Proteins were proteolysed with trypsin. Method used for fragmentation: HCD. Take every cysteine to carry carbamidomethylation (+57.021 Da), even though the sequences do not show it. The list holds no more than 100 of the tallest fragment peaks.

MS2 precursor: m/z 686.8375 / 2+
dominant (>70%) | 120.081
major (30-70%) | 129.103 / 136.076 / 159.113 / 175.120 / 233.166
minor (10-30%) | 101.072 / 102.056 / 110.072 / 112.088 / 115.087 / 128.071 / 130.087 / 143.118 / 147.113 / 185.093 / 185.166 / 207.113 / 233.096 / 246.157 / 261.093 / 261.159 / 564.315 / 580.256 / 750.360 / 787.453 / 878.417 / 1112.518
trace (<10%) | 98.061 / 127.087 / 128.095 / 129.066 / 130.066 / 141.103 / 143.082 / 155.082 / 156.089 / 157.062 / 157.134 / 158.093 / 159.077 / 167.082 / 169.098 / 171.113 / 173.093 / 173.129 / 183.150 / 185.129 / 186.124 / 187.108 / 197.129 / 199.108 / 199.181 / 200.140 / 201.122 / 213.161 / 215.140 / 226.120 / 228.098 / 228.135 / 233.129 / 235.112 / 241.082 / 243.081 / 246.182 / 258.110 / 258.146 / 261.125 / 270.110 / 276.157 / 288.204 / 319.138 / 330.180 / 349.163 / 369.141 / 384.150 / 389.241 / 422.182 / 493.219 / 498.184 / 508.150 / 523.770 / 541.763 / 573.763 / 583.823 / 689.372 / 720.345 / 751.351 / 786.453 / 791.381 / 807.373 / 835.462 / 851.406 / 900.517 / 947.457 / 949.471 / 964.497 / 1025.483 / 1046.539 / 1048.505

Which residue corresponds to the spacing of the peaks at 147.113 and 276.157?
Gap: 129.044 | Match: glutamate (E) | Residue mass: 129.043

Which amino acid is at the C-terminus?
Residue: lysine (K).

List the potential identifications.
IFSFSADSELEK (almost certain, 99%)

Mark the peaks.
102.056 -> immonium E; 120.081 -> immonium F; 129.103 -> y_1-H2O; 130.087 -> y_1-NH3; 147.113 -> y_1; 233.166 -> a_2; 258.146 -> y_2-H2O; 261.159 -> b_2; 276.157 -> y_2; 330.180 -> b_3-H2O; 389.241 -> y_3; 720.345 -> y_6; 791.381 -> y_7; 878.417 -> y_8; 1025.483 -> y_9; 1112.518 -> y_10

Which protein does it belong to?
Arf-GAP with Rho-GAP domain, ANK repeat and PH domain-containing protein 1 (ARAP1, Q96P48), residues 506 to 517.

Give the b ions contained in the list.
b2.